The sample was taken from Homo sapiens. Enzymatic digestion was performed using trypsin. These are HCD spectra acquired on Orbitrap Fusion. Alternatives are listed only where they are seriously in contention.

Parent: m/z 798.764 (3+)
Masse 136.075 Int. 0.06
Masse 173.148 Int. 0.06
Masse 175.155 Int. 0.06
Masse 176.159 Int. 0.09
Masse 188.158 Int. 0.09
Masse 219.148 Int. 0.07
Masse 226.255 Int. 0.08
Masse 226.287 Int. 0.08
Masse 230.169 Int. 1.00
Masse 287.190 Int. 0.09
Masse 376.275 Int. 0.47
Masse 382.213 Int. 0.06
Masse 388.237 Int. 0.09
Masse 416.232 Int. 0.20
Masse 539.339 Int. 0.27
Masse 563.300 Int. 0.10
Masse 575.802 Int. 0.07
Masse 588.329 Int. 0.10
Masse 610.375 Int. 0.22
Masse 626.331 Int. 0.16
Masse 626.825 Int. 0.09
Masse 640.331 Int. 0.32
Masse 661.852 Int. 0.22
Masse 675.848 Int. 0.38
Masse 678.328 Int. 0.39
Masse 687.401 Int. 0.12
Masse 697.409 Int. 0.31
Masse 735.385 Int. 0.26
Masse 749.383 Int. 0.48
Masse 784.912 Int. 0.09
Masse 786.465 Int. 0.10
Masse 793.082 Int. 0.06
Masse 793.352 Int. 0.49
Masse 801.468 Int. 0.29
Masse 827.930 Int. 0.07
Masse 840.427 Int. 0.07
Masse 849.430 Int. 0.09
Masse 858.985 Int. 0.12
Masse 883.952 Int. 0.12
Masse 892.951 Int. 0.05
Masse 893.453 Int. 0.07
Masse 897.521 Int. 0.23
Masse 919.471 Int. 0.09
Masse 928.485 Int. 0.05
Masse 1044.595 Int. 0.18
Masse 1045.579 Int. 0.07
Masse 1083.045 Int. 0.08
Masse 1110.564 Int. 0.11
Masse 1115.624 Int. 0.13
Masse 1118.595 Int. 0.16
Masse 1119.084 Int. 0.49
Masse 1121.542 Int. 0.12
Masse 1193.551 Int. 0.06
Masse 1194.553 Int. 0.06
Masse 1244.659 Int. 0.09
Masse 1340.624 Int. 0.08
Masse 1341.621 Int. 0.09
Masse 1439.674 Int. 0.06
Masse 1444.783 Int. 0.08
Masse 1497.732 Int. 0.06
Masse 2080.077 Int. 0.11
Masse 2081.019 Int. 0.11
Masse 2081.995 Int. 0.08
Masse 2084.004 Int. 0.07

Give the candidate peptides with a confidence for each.
[TMT6plex]-GEFDDK[TMT6plex]EAFVTSAYK[TMT6plex]
Posterior probability: 99%

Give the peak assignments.
Imm-Y at 136.075; whole tag at 230.169; b1 at 287.190; y1 at 376.275; a2 at 388.237; b2 at 416.232; y2 at 539.339; b3 at 563.300; b6++ at 575.802; y3 at 610.375; b7++ at 640.331; b8++ at 675.848; b4 at 678.328; y4 at 697.409; int FDDK[TMT6plex] at 735.385; b9++ at 749.383; p-NH3+++ at 793.082; b5 at 793.352; y10++ at 801.468; b11-H2O++ at 840.427; b11++ at 849.430; y11++ at 858.985; b12-H2O++ at 883.952; b12++ at 892.951; b12++ isotope at 893.453; y6 at 897.521; b13-H2O++ at 919.471; b13++ at 928.485; y7 at 1044.595; y8 at 1115.624; y9 at 1244.659

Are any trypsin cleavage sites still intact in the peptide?
1 left uncut: after K6.

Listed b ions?
b1, b2, b3, b4, b5, b6, b7, b8, b9, b11, b12 and b13.

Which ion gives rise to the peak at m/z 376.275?
The m/z 376.275 peak is y1, meaning the last residue (K), charge 1+.

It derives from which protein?
Nuclear speckle splicing regulatory protein 1 (NSRP1, Q9H0G5), residues 135 to 149.